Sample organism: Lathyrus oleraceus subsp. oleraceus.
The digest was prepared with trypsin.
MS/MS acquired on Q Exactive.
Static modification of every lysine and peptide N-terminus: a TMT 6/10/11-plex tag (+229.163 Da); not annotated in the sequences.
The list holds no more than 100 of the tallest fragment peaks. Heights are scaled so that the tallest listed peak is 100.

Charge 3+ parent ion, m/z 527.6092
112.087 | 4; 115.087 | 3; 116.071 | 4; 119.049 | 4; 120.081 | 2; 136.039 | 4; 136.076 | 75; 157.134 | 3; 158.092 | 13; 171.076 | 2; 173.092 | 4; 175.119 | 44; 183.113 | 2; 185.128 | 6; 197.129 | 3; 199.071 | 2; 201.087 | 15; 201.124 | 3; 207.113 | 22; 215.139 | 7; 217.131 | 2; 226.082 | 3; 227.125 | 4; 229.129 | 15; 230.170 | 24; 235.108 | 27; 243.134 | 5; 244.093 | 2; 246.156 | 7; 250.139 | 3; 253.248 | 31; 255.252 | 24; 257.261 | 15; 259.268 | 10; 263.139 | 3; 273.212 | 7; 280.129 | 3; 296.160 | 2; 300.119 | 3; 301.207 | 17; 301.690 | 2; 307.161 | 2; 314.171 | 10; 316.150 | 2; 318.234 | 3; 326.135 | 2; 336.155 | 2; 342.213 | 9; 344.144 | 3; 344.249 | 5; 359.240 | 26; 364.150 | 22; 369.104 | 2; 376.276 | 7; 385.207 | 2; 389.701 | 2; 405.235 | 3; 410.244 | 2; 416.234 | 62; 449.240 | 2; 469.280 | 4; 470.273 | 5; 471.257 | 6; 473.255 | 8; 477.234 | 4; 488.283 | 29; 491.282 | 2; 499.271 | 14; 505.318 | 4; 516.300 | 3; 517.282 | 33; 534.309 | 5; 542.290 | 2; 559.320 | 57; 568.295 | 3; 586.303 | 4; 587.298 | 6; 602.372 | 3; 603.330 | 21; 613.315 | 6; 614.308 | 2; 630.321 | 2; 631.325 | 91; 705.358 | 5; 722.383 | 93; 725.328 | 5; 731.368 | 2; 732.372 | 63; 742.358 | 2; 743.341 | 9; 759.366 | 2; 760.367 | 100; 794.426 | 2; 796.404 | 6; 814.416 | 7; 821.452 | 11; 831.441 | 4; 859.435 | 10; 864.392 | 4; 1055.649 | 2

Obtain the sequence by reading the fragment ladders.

Precursor (3+) at m/z 527.6092: neutral mass 1579.806 Da.

y ladder, read from the C-terminal end, beginning with water plus a proton (19.018):
y1 175.119: +156.101 = R
y2 246.156: +71.037 = A
y3 359.240: +113.084 = L/I
y4 488.283: +129.043 = E
y5 559.320: +71.037 = A
y6 722.383: +163.063 = Y
y7 821.452: +99.069 = V
From the last y ion to the intact peptide (MH+): 759.36 = a gap that this step does not resolve

The b series is read from the N-terminus and starts from a proton (1.007):
b1 301.207: +300.200 = A with the terminal +229.16
b2 416.234: +115.027 = D
b3 517.282: +101.048 = T
b4 631.325: +114.043 = N
b5 760.367: +129.042 = E
b6 859.435: +99.068 = V

Matched peptide: ADTNEVYAELAR. Calculated mass: 1579.804 Da. Telling L from I takes more than these masses.

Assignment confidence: 0.99
Fragment ions: 175.12 = y1; 246.16 = y2; 359.24 = y3; 488.28 = y4; 559.32 = y5; 722.38 = y6; 821.45 = y7; 301.21 = b1; 416.23 = b2; 517.28 = b3; 631.33 = b4; 760.37 = b5; 859.44 = b6; 158.09 = y1-NH3; 229.13 = y2-NH3; 342.21 = y3-NH3; 470.27 = y4-H2O; 471.26 = y4-NH3; 542.29 = y5-NH3; 705.36 = y6-NH3; 499.27 = b3-H2O; 613.32 = b4-H2O; 742.36 = b5-H2O; 743.34 = b5-NH3; 273.21 = a1; 603.33 = a4; 732.37 = a5; 831.44 = a6; 157.13 = LA-CO internal; 173.09 = AE-CO internal; 185.13 = LA internal; 201.09 = AE internal; 207.11 = YA-CO internal; 215.14 = EL-CO internal; 226.08 = NE-H2O internal; 235.11 = YA internal; 243.13 = EL internal; 244.09 = NE internal; 263.14 = VY internal; 296.16 = AEL-H2O internal; 314.17 = AEL internal; 364.15 = YAE internal; 385.21 = AELA internal; 477.23 = YAEL internal; 112.09 = imm(R-NH3); 136.08 = imm(Y); 230.17 = tag ion